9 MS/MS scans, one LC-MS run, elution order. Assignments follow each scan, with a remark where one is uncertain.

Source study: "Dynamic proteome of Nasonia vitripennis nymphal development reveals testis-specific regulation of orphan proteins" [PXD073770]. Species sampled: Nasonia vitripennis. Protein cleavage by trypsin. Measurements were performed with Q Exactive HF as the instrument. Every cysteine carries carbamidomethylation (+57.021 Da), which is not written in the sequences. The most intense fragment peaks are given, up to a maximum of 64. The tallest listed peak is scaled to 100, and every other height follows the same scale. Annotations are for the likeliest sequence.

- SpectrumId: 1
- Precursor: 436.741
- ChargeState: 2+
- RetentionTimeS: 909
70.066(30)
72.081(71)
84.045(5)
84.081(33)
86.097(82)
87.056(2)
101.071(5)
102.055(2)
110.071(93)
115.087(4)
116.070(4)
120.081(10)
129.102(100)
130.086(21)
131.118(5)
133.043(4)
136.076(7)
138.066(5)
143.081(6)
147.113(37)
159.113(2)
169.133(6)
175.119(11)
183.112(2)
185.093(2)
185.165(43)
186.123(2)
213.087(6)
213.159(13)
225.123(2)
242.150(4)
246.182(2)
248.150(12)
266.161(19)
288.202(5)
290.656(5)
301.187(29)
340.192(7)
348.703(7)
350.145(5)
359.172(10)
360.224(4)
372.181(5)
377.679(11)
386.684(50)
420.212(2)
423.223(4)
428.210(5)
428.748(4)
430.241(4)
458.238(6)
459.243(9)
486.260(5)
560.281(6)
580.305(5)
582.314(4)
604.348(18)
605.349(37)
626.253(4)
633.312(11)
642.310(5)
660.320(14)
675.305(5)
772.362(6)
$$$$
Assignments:
m/z 147.113: y(1)+
m/z 301.187: y(3)+
m/z 660.320: y(6)+
m/z 213.159: b(2)+
m/z 129.102: y(1)-H2O+
m/z 130.086: y(1)-NH3+
m/z 186.123: y(2)-H2O+
m/z 642.310: y(6)-H2O+
m/z 185.165: a(2)+
m/z 70.066: imm. P
m/z 72.081: imm. V
m/z 84.045: imm. E-H2O
m/z 84.081: imm. K-NH3
m/z 86.097: imm. L/I
m/z 102.055: imm. E
Putative IDs:
- IVETEPGK 90%
Probably co-isolated: VPDHFEK (2+, m/z 436.22): y(3)+ 423.223, y(4)+ 560.281, y(5)+ 675.305, y(6)+ 772.362

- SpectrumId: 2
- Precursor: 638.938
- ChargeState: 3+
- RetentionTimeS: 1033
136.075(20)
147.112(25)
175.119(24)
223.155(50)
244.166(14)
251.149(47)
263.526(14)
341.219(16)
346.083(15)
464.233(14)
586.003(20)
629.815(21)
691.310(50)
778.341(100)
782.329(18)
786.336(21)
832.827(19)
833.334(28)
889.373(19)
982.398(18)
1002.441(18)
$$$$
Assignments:
m/z 175.119: y(1)+
m/z 691.310: y(6)+
m/z 778.341: y(7)+
m/z 1002.441: y(9)+
m/z 832.827: y(15)++
m/z 889.373: y(16)++
m/z 251.149: b(2)+
m/z 782.329: b(7)+
m/z 982.398: b(9)-H2O+
m/z 223.155: a(2)+
m/z 833.334: y(15)++ iso1
Putative IDs:
- HLDDDVSMSHSSNNNSR 90%

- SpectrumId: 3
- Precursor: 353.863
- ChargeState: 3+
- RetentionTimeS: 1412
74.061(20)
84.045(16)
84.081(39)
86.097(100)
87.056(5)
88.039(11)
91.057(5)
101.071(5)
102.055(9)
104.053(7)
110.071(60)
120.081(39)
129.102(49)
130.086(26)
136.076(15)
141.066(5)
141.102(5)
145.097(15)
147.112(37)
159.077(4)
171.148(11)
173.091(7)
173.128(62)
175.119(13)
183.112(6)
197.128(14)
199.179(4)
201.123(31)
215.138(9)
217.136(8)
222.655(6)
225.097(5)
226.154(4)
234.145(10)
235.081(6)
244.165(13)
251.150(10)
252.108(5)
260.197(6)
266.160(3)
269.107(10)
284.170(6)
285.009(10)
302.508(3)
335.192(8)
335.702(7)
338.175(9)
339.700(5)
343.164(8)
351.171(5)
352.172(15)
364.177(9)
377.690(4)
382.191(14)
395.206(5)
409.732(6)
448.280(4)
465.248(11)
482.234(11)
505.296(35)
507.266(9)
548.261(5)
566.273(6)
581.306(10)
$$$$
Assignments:
m/z 147.112: y(1)+
m/z 74.061: y(1)++
m/z 244.165: y(2)+
m/z 339.700: y(6)++
m/z 269.107: b(2)+
m/z 382.191: b(3)+
m/z 566.273: b(5)+
m/z 352.172: b(6)++
m/z 129.102: y(1)-H2O+
m/z 130.086: y(1)-NH3+
m/z 226.154: y(2)-H2O+
m/z 364.177: b(3)-H2O+
m/z 548.261: b(5)-H2O+
m/z 343.164: b(6)-H2O++
m/z 84.081: imm. K-NH3
m/z 86.097: imm. L/I
m/z 104.053: imm. M
m/z 110.071: imm. H
Putative IDs:
- HMLPSHLPK 99%

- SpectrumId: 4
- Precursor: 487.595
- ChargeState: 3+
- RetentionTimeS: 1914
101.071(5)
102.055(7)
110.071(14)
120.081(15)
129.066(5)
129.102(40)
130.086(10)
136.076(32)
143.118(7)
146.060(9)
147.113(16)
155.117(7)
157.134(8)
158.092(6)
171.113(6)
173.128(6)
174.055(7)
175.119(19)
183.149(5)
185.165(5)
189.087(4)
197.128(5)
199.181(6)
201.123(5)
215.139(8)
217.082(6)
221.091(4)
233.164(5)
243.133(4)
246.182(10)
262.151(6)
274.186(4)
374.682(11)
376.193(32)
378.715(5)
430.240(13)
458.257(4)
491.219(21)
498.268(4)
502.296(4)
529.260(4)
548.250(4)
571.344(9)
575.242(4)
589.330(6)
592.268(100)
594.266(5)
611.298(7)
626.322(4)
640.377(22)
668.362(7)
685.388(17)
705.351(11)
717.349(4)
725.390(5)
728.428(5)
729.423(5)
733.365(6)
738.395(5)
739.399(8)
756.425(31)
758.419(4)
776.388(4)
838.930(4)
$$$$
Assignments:
m/z 175.119: y(1)+
m/z 376.193: y(3)+
m/z 491.219: y(4)+
m/z 592.268: y(5)+
m/z 705.351: y(6)+
m/z 776.388: y(7)+
m/z 458.257: b(4)+
m/z 571.344: b(5)+
m/z 685.388: b(6)+
m/z 756.425: b(7)+
m/z 378.715: b(7)++
m/z 158.092: y(1)-NH3+
m/z 575.242: y(5)-NH3+
m/z 668.362: b(6)-NH3+
m/z 739.399: b(7)-NH3+
m/z 728.428: a(7)+
m/z 189.087: TD-CO internal
m/z 197.128: TL-H2O internal
m/z 215.139: TL internal
m/z 217.082: TD internal
m/z 102.055: imm. E
Putative IDs:
- KVETLNAITDSNR 99%

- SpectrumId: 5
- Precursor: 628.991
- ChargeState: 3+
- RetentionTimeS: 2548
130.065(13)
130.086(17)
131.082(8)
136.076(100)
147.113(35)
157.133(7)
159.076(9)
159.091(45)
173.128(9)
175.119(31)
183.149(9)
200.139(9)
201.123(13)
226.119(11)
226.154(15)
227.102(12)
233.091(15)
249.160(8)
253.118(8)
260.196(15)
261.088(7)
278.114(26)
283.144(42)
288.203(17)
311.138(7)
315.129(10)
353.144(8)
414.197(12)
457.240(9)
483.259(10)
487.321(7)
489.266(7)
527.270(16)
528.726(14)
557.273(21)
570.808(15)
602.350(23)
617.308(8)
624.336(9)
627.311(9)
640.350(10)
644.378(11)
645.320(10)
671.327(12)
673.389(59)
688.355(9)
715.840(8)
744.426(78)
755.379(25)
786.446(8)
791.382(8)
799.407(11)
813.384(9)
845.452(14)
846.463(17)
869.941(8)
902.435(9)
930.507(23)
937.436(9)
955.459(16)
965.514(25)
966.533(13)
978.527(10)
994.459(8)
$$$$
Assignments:
m/z 147.113: y(1)+
m/z 260.196: y(2)+
m/z 487.321: y(4)+
m/z 602.350: y(5)+
m/z 673.389: y(6)+
m/z 744.426: y(7)+
m/z 930.507: y(8)+
m/z 311.138: b(2)+
m/z 955.459: b(8)+
m/z 813.384: b(14)++
m/z 130.086: y(1)-NH3+
m/z 457.240: y(8)-NH3++
m/z 937.436: b(8)-H2O+
m/z 283.144: a(2)+
m/z 131.082: GT-CO internal
m/z 159.076: GT internal
m/z 315.129: ADQ internal
m/z 414.197: ADQV internal
m/z 136.076: imm. Y
m/z 159.091: imm. W
Putative IDs:
- FYKKDDGTWAADQVIK 99%

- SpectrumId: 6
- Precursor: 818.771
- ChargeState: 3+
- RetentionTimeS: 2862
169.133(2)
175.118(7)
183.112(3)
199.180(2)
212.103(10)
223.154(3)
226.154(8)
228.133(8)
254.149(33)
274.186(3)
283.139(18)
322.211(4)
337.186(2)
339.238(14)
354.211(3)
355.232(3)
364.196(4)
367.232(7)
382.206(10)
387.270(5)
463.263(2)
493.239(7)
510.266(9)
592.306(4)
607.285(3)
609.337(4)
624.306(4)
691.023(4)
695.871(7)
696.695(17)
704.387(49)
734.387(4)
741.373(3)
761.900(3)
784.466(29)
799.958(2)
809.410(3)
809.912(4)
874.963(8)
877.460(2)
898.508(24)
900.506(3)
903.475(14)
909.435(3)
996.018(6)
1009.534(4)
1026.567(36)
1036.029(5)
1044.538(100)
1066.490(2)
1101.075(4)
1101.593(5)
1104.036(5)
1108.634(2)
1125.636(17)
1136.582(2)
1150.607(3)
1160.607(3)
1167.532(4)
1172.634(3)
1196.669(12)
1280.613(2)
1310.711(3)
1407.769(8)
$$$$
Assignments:
m/z 175.118: y(1)+
m/z 741.373: y(13)++
m/z 874.963: y(16)++
m/z 903.475: y(17)++
m/z 996.018: y(19)++
m/z 1044.538: y(20)++
m/z 1101.075: y(21)++
m/z 734.387: y(21)+++
m/z 1150.607: y(22)++
m/z 254.149: b(3)+
m/z 367.232: b(4)+
m/z 1036.029: y(20)-NH3++
m/z 226.154: a(3)+
m/z 339.238: a(4)+
m/z 212.103: GPG internal
m/z 283.139: PGQ internal
m/z 382.206: PGIN internal
Putative IDs:
- GPVIPGQGPGINRPPTGPAPQQYR 90%
Probably co-isolated: LNPNAVQNPNSVIVR (2+, m/z 817.95): b(2)+ 228.133, y(2)+ 274.186, y(3)+ 387.270, b(5)+ 510.266, b(6)+ 609.337, y(7)+ 784.466, y(8)+ 898.508, y(9)+ 1026.567, y(10)+ 1125.636, y(11)+ 1196.669, y(12)+ 1310.711, y(13)+ 1407.769

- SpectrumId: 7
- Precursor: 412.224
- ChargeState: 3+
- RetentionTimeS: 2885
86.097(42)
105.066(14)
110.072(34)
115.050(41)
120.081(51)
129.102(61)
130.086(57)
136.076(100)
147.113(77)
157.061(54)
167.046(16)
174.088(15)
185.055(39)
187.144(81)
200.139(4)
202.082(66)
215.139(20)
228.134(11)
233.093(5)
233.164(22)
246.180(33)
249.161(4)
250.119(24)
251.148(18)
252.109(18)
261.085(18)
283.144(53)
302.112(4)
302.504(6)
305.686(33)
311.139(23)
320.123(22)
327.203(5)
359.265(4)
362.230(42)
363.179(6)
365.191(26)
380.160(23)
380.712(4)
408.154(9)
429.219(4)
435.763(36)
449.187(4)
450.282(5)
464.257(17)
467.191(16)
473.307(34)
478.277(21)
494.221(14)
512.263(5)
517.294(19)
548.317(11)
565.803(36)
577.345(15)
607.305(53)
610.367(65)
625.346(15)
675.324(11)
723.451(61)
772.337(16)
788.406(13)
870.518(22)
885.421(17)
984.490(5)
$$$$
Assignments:
m/z 147.113: y(1)+
m/z 246.180: y(2)+
m/z 359.265: y(3)+
m/z 473.307: y(4)+
m/z 610.367: y(5)+
m/z 305.686: y(5)++
m/z 723.451: y(6)+
m/z 362.230: y(6)++
m/z 870.518: y(7)+
m/z 435.763: y(7)++
m/z 517.294: y(8)++
m/z 202.082: b(2)+
m/z 129.102: y(1)-H2O+
m/z 130.086: y(1)-NH3+
m/z 565.803: y(9)-NH3++
m/z 185.055: b(2)-NH3+
m/z 174.088: a(2)+
m/z 200.139: NI-CO internal
m/z 228.134: NI internal
m/z 251.148: LH internal
m/z 252.109: HN internal
m/z 283.144: YF-CO internal
m/z 311.139: YF internal
m/z 327.203: NIV internal
m/z 365.191: LHN internal
m/z 478.277: LHNI internal
m/z 512.263: FLHN internal
m/z 86.097: imm. L/I
m/z 110.072: imm. H
m/z 120.081: imm. F
m/z 136.076: imm. Y
Putative IDs:
- SNYFLHNIVK 99%

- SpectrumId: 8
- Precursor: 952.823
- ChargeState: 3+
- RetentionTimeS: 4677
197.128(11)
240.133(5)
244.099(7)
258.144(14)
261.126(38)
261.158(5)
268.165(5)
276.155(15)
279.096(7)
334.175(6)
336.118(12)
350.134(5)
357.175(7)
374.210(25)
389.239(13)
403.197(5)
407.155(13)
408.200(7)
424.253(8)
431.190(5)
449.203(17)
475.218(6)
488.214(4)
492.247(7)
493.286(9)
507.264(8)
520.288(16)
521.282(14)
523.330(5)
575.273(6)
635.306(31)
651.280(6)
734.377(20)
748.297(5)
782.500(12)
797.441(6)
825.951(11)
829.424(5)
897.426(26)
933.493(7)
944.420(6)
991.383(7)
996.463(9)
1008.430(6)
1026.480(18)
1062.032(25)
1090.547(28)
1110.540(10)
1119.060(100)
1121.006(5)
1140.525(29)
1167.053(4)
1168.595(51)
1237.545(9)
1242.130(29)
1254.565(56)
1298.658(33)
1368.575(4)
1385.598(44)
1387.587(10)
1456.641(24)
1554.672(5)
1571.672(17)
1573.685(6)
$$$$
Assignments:
m/z 782.500: y(6)+
m/z 797.441: y(14)++
m/z 825.951: y(15)++
m/z 933.493: y(17)++
m/z 1062.032: y(19)++
m/z 1090.547: y(20)++
m/z 1119.060: y(21)++
m/z 1168.595: y(22)++
m/z 1242.130: y(23)++
m/z 1298.658: y(24)++
m/z 261.126: b(2)+
m/z 374.210: b(3)+
m/z 521.282: b(4)+
m/z 1110.540: y(21)-NH3++
m/z 197.128: b(2)-CH4SO+
m/z 493.286: a(4)+
m/z 261.158: LF internal
m/z 507.264: M[Oxidation]LFV internal
Putative IDs:
- IM[Oxidation]LFVGGPCSQGPGQVVTDDLRQPIR 90%

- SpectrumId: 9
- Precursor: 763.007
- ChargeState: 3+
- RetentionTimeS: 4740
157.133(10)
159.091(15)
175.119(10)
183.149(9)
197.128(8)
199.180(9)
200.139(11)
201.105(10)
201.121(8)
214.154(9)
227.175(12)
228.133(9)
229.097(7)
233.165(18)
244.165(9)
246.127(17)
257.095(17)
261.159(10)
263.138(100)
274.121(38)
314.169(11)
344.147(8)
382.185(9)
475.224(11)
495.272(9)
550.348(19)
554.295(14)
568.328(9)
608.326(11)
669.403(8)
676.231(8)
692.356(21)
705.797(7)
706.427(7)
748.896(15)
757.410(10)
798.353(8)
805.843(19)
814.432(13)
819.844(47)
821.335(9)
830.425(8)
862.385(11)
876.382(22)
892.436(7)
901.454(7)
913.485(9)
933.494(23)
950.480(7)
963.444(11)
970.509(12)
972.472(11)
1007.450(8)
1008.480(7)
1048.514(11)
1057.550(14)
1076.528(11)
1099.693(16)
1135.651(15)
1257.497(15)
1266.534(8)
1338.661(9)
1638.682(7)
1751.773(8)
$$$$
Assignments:
m/z 263.138: y(2)+
m/z 1338.661: y(11)+
m/z 1007.450: y(17)++
m/z 274.121: b(2)+
m/z 495.272: y(4)-H2O+
m/z 246.127: a(2)+
m/z 382.185: PFH internal
Putative IDs:
- ICPMTGCEPSPHYPFHIPF 60%